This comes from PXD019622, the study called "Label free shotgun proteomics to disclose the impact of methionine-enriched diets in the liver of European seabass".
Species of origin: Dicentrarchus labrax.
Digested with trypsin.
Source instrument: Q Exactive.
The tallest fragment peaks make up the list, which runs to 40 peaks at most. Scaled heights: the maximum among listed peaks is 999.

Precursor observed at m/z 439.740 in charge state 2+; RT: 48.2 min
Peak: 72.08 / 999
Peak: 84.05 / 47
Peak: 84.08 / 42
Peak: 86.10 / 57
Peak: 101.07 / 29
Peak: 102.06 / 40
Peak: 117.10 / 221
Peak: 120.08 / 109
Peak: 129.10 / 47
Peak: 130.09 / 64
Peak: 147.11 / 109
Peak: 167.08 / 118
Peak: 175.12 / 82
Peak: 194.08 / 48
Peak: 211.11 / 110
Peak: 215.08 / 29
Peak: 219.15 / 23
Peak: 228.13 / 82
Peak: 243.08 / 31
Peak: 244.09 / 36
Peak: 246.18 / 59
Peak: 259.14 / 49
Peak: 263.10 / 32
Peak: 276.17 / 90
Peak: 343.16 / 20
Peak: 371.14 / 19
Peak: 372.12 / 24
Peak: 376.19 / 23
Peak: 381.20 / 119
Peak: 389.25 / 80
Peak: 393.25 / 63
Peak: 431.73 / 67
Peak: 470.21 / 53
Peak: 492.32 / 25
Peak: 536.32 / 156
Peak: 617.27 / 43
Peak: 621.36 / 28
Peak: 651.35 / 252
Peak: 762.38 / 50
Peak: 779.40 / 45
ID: VQDFLTR
How sure: 0.99
Elemental formula: C39H63N11O12; Bond coverage: 6 of 6; Observed mass: 877.465 Da; Order not shown by the fragments: none
Fragment assignments: 175.12: y1; 276.17: y2; 389.25: y3; 536.32: y4; 651.35: y5; 779.40: y6; 228.13: b2; 343.16: b3; 259.14: y2-17; 762.38: y6-17; 381.20: y6-18^2+; 211.11: b2-17; 244.09: internal QD; 263.10: internal DF; 376.19: internal DFL; 72.08: Imm-V; 84.05: Imm-Q-17; 86.10: Imm-L/I; 101.07: Imm-Q; 120.08: Imm-F